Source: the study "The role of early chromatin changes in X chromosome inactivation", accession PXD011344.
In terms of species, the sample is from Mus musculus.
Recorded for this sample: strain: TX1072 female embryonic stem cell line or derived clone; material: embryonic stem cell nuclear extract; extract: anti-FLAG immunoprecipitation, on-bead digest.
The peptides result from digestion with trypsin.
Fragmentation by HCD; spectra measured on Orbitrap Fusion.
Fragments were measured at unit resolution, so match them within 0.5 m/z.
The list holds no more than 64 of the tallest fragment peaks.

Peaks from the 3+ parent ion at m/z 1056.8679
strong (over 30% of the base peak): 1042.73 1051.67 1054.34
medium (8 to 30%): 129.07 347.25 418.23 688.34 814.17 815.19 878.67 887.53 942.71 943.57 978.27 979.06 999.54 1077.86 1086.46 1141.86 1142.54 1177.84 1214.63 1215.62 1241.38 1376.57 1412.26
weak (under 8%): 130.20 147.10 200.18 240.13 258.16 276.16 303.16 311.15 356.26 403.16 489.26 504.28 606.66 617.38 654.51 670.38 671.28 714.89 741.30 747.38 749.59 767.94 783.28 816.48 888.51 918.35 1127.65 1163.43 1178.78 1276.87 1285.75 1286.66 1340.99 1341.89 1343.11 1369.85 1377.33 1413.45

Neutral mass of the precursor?
Neutral mass = 3 × (m/z − 1.00728) = 3167.582 Da.

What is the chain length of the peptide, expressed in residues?
29 residues in total.

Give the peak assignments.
{"y1-H2O or b2 2+": 129.07, "y1": 147.10, "b2-NH3": 240.13, "y2-H2O": 258.16, "y2": 276.16, "y3": 347.25, "b3": 356.26, "y4": 418.23, "y5": 489.26, "y6": 617.38, "y7-NH3": 671.28, "y7": 688.34, "b13 2+": 749.59, "b14 2+": 814.17, "y8": 816.48, "b15 2+": 878.67, "y9": 887.53, "y9 M+1": 888.51, "b16 2+": 942.71, "b17 2+": 978.27, "precursor-NH3 3+": 1051.67, "b19 2+": 1077.86, "y11": 1086.46, "b20 2+": 1141.86, "y12": 1214.63, "b22 2+": 1241.38, "b23 2+": 1276.87, "y13": 1285.75, "b24 2+": 1340.99, "b25 2+": 1376.57}

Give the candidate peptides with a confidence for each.
KQVEEAERLKQSAEEQAQAQAQAQAAAEK
Probability: 99%

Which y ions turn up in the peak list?
y1, y2, y3, y4, y5, y6, y7, y8, y9, y11, y12 and y13.

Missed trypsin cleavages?
No cut occurred after K1, R8 and K10, so the count is 3.

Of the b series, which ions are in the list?
b3, b13, b14, b15, b16, b17, b19, b20, b22, b23, b24 and b25.